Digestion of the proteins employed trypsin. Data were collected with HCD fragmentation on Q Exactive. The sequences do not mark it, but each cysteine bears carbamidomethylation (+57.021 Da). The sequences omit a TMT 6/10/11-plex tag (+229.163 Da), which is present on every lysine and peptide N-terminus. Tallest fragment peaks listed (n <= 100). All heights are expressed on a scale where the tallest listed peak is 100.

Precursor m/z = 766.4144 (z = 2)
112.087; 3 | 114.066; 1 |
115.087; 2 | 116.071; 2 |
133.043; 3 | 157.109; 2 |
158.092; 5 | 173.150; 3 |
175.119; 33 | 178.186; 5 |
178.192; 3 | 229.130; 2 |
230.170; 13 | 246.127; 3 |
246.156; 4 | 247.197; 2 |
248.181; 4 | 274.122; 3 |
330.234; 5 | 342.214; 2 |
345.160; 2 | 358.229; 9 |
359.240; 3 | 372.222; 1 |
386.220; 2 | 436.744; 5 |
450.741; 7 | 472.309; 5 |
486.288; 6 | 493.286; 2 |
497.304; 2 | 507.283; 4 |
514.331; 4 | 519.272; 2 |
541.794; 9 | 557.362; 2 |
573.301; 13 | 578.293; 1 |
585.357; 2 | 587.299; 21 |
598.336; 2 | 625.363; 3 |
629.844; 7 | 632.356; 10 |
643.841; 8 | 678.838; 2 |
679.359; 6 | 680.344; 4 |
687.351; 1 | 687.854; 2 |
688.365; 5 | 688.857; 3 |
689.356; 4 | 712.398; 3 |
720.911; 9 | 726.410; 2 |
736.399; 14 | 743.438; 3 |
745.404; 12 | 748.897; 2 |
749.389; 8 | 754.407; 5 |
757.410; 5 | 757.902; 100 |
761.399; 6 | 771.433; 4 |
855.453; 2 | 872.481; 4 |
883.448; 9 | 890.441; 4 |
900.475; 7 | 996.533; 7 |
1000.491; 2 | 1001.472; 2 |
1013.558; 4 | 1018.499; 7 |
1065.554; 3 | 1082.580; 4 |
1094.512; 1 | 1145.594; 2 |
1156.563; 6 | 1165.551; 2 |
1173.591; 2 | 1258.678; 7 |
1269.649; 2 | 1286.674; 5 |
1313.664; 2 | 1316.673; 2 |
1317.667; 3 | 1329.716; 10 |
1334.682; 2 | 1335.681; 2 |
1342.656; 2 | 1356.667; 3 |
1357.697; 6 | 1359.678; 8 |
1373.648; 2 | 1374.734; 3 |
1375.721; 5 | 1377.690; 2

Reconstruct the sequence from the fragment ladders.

Taking the precursor at m/z 766.4144 with its charge of 2+, we get a neutral mass of 1530.814 Da.

Beginning at water plus a proton (19.018), read the y ions from the C-terminus:
y1 175.119: +156.101 = R
y2 246.156: +71.037 = A
y3 359.240: +113.084 = L/I
y4 519.272: +160.032 = C(+57.02)
y5 632.356: +113.084 = L/I
y6 761.399: +129.043 = E
y7 890.441: +129.042 = E
y8 1018.499: +128.058 = Q
Remainder from the last y ion to MH+: 513.32 = a gap (could be Q + R, after taking off the terminal +229.16, in either order)

The b-ion series, read from the N-terminus, with a start of 1.007 (one proton):
b1 358.229: +357.222 = Q with the terminal +229.16
b2 514.331: +156.102 = R
b4 771.433: +257.102 = a gap (could be A + W, or C(+57.02) + P, or E + Q, in either order)
b5 900.475: +129.042 = E
b6 1013.558: +113.083 = L/I
b7 1173.591: +160.033 = C(+57.02)
b8 1286.674: +113.083 = L/I
Subtract the last b ion from the whole peptide (MH+, less water): 227.14 = a gap (could be A + R, or L/I + N, or Q + V, in either order)

With a calculated mass of 1530.814 Da, QRQEELCLAR is the matched peptide. Note that the steps do not separate L from I.

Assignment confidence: almost certain
Annotated peaks: 112.087 immonium R-NH3, 133.043 immonium C(cam), 157.109 y1-H2O, 158.092 y1-NH3, 175.119 y1, 229.130 y2-NH3, 230.170 intact tag, 246.127 int. LC-CO, 246.156 y2, 274.122 int. LC, 330.234 a1, 342.214 y3-NH3, 345.160 int. CLA, 358.229 b1, 359.240 y3, 450.741 b5^2, 497.304 b2-NH3, 507.283 b6^2, 514.331 b2, 519.272 y4, 578.293 b7-H2O^2, 587.299 b7^2, 625.363 b3-NH3, 632.356 y5, 643.841 b8^2, 679.359 b9^2, 743.438 a4, 754.407 b4-NH3, 757.410 precursor-H2O^2, 757.902 precursor-NH3^2, 761.399 y6, 771.433 b4, 872.481 a5, 883.448 b5-NH3, 890.441 y7, 900.475 b5, 996.533 b6-NH3, 1000.491 y8-H2O, 1001.472 y8-NH3, 1013.558 b6, 1018.499 y8, 1145.594 a7, 1156.563 b7-NH3, 1173.591 b7, 1258.678 a8, 1269.649 b8-NH3, 1286.674 b8